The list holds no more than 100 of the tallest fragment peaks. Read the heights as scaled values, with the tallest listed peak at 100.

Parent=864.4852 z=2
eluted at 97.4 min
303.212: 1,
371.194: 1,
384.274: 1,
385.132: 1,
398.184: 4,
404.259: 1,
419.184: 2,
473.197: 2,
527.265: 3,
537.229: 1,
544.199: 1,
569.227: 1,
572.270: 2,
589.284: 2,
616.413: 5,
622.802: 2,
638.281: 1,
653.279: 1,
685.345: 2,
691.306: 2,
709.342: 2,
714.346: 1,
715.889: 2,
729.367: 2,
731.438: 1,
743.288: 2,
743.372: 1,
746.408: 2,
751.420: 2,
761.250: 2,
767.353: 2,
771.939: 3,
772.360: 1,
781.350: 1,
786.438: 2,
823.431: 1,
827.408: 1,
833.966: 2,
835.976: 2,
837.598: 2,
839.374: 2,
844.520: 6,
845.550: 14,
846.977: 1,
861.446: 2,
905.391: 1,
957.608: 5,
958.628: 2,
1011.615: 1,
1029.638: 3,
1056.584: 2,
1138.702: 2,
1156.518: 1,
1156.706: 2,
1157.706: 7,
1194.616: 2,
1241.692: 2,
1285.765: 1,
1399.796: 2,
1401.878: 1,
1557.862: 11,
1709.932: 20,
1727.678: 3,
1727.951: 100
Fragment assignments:
303.212 → y2+ +KR
404.259 → y3+ +T
616.413 → y5+ +VL
731.438 → y6+ +D
844.520 → y7+ +I
957.608 → y8+ +I
1156.706 → y10+ +QA
1285.765 → y11+ +E
1399.796 → y12+ +N
1557.862 → y14+ +GT
835.976 → y15++ +I
572.270 → b6+
1011.615 → y9-NH3+
1138.702 → y10-H2O+
1194.616 → b12-NH3+
Potential peptides:
- GIGTNEQAIIDVLTKR [confident, 99%]
Calculated monoisotopic mass: 1726.9577 Da; Precursor mass error: -1.1 ppm; Intensity explained: 17%; Observed mass: 1726.956 Da; Residues whose order the peaks leave open: G3-T4, Q7-A8, V12-L13, K15-R16

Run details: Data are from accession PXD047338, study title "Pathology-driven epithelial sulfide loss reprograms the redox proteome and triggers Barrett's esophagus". Sampled organism(s): Homo sapiens. Experimental condition: material: esophageal biopsy. Protease: trypsin. Instrument | timsTOF Pro 2.